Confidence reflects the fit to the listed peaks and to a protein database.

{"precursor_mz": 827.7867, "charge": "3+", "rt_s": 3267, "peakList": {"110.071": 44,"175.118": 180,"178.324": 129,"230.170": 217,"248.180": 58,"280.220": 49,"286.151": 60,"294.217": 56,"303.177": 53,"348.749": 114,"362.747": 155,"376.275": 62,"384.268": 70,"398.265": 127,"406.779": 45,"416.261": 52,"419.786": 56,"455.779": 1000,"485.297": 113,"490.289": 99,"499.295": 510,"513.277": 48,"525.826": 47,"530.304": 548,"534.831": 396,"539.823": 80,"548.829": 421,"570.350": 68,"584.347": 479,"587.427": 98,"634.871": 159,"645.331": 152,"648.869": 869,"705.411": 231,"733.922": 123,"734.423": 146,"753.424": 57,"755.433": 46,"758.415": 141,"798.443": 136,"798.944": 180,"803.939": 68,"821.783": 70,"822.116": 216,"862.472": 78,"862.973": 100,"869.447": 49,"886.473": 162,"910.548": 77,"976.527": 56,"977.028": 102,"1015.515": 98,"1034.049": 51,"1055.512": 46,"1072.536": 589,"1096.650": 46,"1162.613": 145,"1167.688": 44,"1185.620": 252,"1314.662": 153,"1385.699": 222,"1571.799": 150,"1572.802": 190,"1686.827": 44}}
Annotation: 175.12 y1 +R; 303.18 y2 +Q; 416.26 y3 +L; 530.30 y4 +N; 645.33 y5 +D; 758.42 y6 +I; 886.47 y7 +Q; 1015.52 y8 +E; 1072.54 y9 +G; 1185.62 y10 +L; 1314.66 y11 +E; 1385.70 y12 +A; 1571.80 y14 +SV; 1686.83 y15 +D; 587.43 b1 +[+229.1629]-K[+229.1629]; 294.22 b1(2+); 362.75 b2(2+) +H; 398.27 b3(2+) +A; 910.55 b4 +D; 455.78 b4(2+); 499.30 b5(2+) +S; 1096.65 b6 +V; 548.83 b6(2+); 1167.69 b7 +A; 584.35 b7(2+); 648.87 b8(2+) +E; 705.41 b9(2+) +L; 733.92 b10(2+) +G; 798.44 b11(2+) +E; 862.47 b12(2+) +Q; 976.53 b14(2+) +ID; 286.15 y2-NH3; 513.28 y4-NH3; 869.45 y7-NH3; 1055.51 y9-NH3; 490.29 b5-H2O(2+); 539.82 b6-H2O(2+); 821.78 p-H2O(3+); 822.12 p-NH3(3+); 110.07 Imm-H; 230.17 whole tag; 734.42 b10(2+) 13C; 798.94 b11(2+) 13C; 862.97 b12(2+) 13C; 977.03 b14(2+) 13C; 1572.80 y14 13C
Interpretation: [+229.1629]-K[+229.1629]HADSVAELGEQIDNLQR
Certainty: 0.99
Molecular formula: C100[13C]8H179N29[15N]2O35
Theoretical neutral mass: 2480.3389 Da
Precursor error: -0.3 ppm
Intensity explained: 84%
Backbone bonds with an ion: 17 of 17
Neutral mass: 2480.338 Da
Stretches of unproven order: none

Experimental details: The sample derives from Mus musculus. Recorded for this sample: strain: C57BL/6J; material: quadriceps muscle; extract: TiO2 phosphopeptide enrichment (acetyl-lysine flow-through); sex: female; mixed groups: young, aged, aged + Corylin, pooled reference. Protease for the digest: trypsin. Spectra were acquired on Orbitrap Fusion Lumos.